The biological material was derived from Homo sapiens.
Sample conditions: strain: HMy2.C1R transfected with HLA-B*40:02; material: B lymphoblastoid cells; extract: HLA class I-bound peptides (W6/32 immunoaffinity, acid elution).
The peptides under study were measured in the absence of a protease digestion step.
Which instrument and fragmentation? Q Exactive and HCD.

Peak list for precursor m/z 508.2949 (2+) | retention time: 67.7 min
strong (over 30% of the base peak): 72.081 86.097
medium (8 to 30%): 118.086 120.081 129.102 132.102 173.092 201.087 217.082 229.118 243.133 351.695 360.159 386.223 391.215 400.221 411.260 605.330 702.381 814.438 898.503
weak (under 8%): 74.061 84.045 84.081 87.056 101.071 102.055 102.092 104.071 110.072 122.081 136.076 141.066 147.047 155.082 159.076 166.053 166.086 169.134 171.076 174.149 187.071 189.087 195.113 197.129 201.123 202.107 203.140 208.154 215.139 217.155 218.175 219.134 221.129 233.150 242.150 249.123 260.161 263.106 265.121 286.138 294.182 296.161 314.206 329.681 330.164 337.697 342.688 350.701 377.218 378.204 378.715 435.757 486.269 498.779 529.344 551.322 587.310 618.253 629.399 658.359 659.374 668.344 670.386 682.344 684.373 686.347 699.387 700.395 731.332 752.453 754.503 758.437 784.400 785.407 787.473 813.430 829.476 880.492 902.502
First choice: IDKFTPPVV
Assignment confidence: firm
PTMs: none | Elemental formula: C49H78N10O13 | Calculated monoisotopic mass: 1014.5750 Da | Precursor mass error: +0.3 ppm | Explained intensity: 54% | Bonds covered: 7 of 8 | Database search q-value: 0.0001 | Protein's organism: Homo sapiens | Measured neutral mass: 1014.575 Da | Order not shown by the fragments: F4-T5
Labelled peaks: immonium V at 72.081, immonium T at 74.061, immonium K-NH3 at 84.081, immonium L/I at 86.097, y1 at 118.086, immonium F at 120.081, int. PV-CO at 169.134, int. PP at 195.113, int. PV at 197.129, a2 at 201.123, y2 at 217.155, int. FT-CO at 221.129, b2 at 229.118, int. FT at 249.123, int. PPV at 294.182, int. TPP at 296.161, y3 at 314.206, b6-H2O²⁺ at 342.688, b6²⁺ at 351.695, int. KFT at 377.218, b7-H2O²⁺ at 391.215, b7²⁺ at 400.221, y4 at 411.260, b4-H2O at 486.269, b5 at 605.330, y6 at 659.374, b6-H2O at 684.373, b6 at 702.381, y7 at 787.473, b8-H2O at 880.492, b8 at 898.503, y8 at 902.502